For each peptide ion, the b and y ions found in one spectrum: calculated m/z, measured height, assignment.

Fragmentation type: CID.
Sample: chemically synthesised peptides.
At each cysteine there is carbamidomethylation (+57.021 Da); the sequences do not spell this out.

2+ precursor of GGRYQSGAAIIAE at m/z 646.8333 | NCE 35
219.098/120 "y2"
271.151/20 "b3"
332.182/150 "y3"
389.186/70 "b8(2+)"
424.704/40 "b9(2+)"
434.215/20 "b4"
445.266/60 "y4"
481.246/540 "b10(2+)"
516.303/420 "y5"
537.788/920 "b11(2+)"
562.273/140 "b5"
573.307/1000 "b12(2+)"
587.340/720 "y6"
589.812/30 "y11(2+)"
618.323/50 "y12(2+)"
706.327/30 "b7"
731.393/40 "y8"
777.364/120 "b8"
848.401/160 "b9"
859.452/10 "y9"
961.485/660 "b10"
1022.515/10 "y10"
1074.569/380 "b11"
1145.606/40 "b12"

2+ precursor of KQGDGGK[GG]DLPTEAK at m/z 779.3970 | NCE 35
257.161/40 "b2"
347.193/40 "y3"
429.209/330 "b4"
448.240/70 "y4"
450.712/10 "b8(2+)"
486.231/10 "b5"
536.785/20 "y9(2+)"
543.252/20 "b6"
545.293/640 "y5"
565.296/60 "y10(2+)"
606.304/10 "b11(2+)"
622.810/30 "y11(2+)"
651.320/20 "y12(2+)"
658.377/1000 "y6"
670.826/150 "b12(2+)"
706.344/830 "b13(2+)"
715.350/200 "y13(2+)"
773.404/50 "y7"
900.417/700 "b8"
1013.501/480 "b9"
1015.542/60 "y8"
1072.563/50 "y9"
1129.585/530 "y10"
1211.601/50 "b11"
1244.612/30 "y11"
1301.633/200 "y12"
1340.644/260 "b12"
1411.681/60 "b13"
1429.692/70 "y13"

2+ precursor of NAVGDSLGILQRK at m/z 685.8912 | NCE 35
285.156/300 "b3"
303.214/130 "y2"
342.177/40 "b4"
357.735/40 "y6(2+)"
414.277/30 "y7(2+)"
431.272/160 "y3"
457.204/250 "b5"
515.306/70 "y9(2+)"
544.357/840 "y4"
593.351/1000 "y11(2+)"
612.838/80 "b12(2+)"
628.870/230 "y12(2+)"
657.320/310 "b7"
714.342/600 "b8"
827.426/240 "b9"
914.578/750 "y8"
940.510/100 "b10"
1029.605/120 "y9"
1068.568/70 "b11"
1086.627/780 "y10"
1185.695/130 "y11"
1224.670/50 "b12"

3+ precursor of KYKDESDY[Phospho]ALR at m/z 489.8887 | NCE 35
175.119/100 "y1"
268.147/20 "b4(2+)"
288.203/90 "y2"
292.166/70 "b2"
301.639/10 "y4(2+)"
332.669/40 "b5(2+)"
359.240/320 "y3"
376.185/30 "b6(2+)"
402.668/230 "y6(2+)"
420.261/20 "b3"
433.698/210 "b7(2+)"
467.189/120 "y7(2+)"
524.703/20 "y8(2+)"
535.287/80 "b4"
555.213/30 "b8(2+)"
588.750/190 "y9(2+)"
590.732/40 "b9(2+)"
602.270/320 "y4"
647.274/120 "b10(2+)"
664.330/40 "b5"
670.282/1000 "y10(2+)"
717.297/120 "y5"
751.362/20 "b6"
804.329/70 "y6"
933.371/20 "y7"
1048.398/50 "y8"

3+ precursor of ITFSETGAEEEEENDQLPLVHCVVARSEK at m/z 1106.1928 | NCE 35
345.201/20 "y6(2+)"
363.187/30 "y3"
449.239/20 "b4"
474.750/10 "y8(2+)"
519.289/30 "y4"
543.280/90 "y9(2+)"
578.282/30 "b5"
590.326/60 "y5"
592.814/80 "y10(2+)"
649.356/40 "y11(2+)"
679.330/40 "b6"
689.394/60 "y6"
697.882/670 "y12(2+)"
736.351/50 "b7"
754.424/200 "y13(2+)"
788.462/70 "y7"
807.388/50 "b8"
818.454/270 "y14(2+)"
875.967/120 "y15(2+)"
932.989/140 "y16(2+)"
936.431/110 "b9"
948.493/170 "y8"
997.510/260 "y17(2+)"
1062.031/130 "y18(2+)"
1065.474/250 "b10"
1085.552/400 "y9"
1126.552/140 "y19(2+)"
1184.620/80 "y10"
1185.043/50 "b21(2+)"
1191.074/410 "y20(2+)"
1194.516/70 "b11"
1255.595/490 "y21(2+)"
1265.058/70 "b22(2+)"
1291.114/390 "y22(2+)"
1297.704/50 "y11"
1314.592/60 "b23(2+)"
1319.624/1000 "y23(2+)"
1323.559/50 "b12"
1364.126/40 "b24(2+)"
1370.148/980 "y24(2+)"
1394.757/110 "y12"
1399.645/40 "b25(2+)"
1434.669/260 "y25(2+)"
1452.601/30 "b13"
1478.185/230 "y26(2+)"
1507.841/20 "y13"
1521.211/20 "b27(2+)"
1551.720/430 "y27(2+)"
1566.644/10 "b14"
1585.733/70 "b28(2+)"
1602.244/30 "y28(2+)"
1635.900/80 "y14"
1681.671/80 "b15"
1809.730/30 "b16"
1922.814/50 "b17"

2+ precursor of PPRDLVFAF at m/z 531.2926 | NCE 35
166.086/150 "y1"
233.624/20 "b4(2+)"
237.123/230 "y2"
290.166/40 "b5(2+)"
339.700/240 "b6(2+)"
351.214/50 "b3"
384.192/130 "y3"
413.235/700 "b7(2+)"
448.753/1000 "b8(2+)"
466.241/150 "b4"
483.260/80 "y4"
579.325/140 "b5"
596.344/100 "y5"
678.393/850 "b6"
711.371/20 "y6"
825.462/760 "b7"
867.472/20 "y7"
896.499/470 "b8"
964.525/120 "y8"

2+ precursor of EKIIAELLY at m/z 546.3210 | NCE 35
182.081/330 "y1"
242.660/10 "b4(2+)"
258.145/20 "b2"
295.165/200 "y2"
371.229/50 "b3"
399.242/60 "b7(2+)"
408.249/260 "y3"
455.784/410 "b8(2+)"
481.800/50 "y8(2+)"
484.313/270 "b4"
537.292/1000 "y4"
555.350/80 "b5"
608.329/300 "y5"
684.393/170 "b6"
721.413/50 "y6"
797.477/250 "b7"
834.497/60 "y7"
910.561/600 "b8"

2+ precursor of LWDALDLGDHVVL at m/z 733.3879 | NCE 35
231.170/30 "y2"
300.171/120 "b2"
415.198/90 "b3"
467.298/20 "y4"
486.235/50 "b4"
526.293/20 "y10(2+)"
568.772/170 "b10(2+)"
582.325/40 "y5"
583.806/20 "y11(2+)"
599.319/100 "b5"
618.306/800 "b11(2+)"
639.346/150 "y6"
667.841/1000 "b12(2+)"
676.846/50 "y12(2+)"
714.346/110 "b6"
752.430/100 "y7"
827.430/110 "b7"
867.457/230 "y8"
884.451/30 "b8"
980.541/90 "y9"
999.478/20 "b9"
1051.578/70 "y10"
1136.537/100 "b10"
1166.605/200 "y11"
1235.605/500 "b11"
1334.674/70 "b12"

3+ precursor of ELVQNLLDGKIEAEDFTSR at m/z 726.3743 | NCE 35
243.134/150 "b2"
262.151/120 "y2"
313.151/30 "y5(2+)"
342.202/80 "b3"
363.199/230 "y3"
377.672/50 "y6(2+)"
413.190/150 "y7(2+)"
470.261/50 "b4"
477.712/70 "y8(2+)"
510.267/370 "y4"
534.254/140 "y9(2+)"
555.811/80 "b10(2+)"
584.304/70 "b5"
598.301/120 "y10(2+)"
612.353/330 "b11(2+)"
625.294/690 "y5"
626.812/470 "y11(2+)"
676.875/230 "b12(2+)"
684.326/950 "y12(2+)"
697.388/110 "b6"
712.393/240 "b13(2+)"
740.868/1000 "y13(2+)"
754.337/600 "y6"
776.914/80 "b14(2+)"
797.410/320 "y14(2+)"
810.472/160 "b7"
825.374/940 "y7"
834.428/110 "b15(2+)"
854.431/830 "y15(2+)"
907.962/110 "b16(2+)"
918.460/660 "y16(2+)"
925.499/140 "b8"
954.416/660 "y8"
958.486/70 "b17(2+)"
967.995/630 "y17(2+)"
982.520/40 "b9"
1002.002/10 "b18(2+)"
1067.500/190 "y9"
1110.615/100 "b10"
1223.699/40 "b11"
1252.617/20 "y11"

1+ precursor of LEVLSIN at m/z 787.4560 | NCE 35
243.134/46 "b2"
246.145/15 "y2"
333.177/31 "y3"
342.202/169 "b3"
446.261/185 "y4"
455.286/231 "b4"
542.318/415 "b5"
545.329/231 "y5"
655.403/1000 "b6"

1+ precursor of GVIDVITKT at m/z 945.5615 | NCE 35
270.181/10 "b3"
349.208/80 "y3"
385.208/200 "b4"
462.292/170 "y4"
484.277/810 "b5"
561.361/150 "y5"
597.361/570 "b6"
676.388/120 "y6"
698.408/830 "b7"
789.472/80 "y7"
826.503/1000 "b8"